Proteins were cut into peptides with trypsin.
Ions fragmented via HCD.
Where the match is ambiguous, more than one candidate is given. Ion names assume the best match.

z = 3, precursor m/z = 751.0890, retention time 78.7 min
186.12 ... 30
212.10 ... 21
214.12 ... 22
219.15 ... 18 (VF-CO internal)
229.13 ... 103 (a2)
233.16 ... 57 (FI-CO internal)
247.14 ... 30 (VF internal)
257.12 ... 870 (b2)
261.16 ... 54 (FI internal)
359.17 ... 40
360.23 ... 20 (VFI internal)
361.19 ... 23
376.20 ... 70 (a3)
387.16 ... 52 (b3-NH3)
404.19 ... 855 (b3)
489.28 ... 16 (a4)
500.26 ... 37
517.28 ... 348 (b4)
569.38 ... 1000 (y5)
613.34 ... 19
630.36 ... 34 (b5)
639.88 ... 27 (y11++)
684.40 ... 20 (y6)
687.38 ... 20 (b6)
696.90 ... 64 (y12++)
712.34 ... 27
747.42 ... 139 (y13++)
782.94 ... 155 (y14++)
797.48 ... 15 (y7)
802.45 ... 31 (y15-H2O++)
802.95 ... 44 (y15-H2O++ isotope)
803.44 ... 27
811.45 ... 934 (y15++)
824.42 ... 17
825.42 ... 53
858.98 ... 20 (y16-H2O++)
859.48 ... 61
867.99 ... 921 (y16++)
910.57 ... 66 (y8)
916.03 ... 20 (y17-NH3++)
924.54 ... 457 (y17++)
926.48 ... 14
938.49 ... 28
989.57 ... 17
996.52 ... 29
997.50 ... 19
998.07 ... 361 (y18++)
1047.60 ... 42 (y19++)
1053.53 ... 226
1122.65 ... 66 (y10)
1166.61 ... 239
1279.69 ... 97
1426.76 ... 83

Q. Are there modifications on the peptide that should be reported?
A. Yes, this peptide has carbamylation on the N-terminus.

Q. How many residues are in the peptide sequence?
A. Length: 20 residues.

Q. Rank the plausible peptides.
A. (carb)-NVFIIGATNRPDIIDPAILR
Est. probability: 99%

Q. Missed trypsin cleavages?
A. Missed cleavages: none.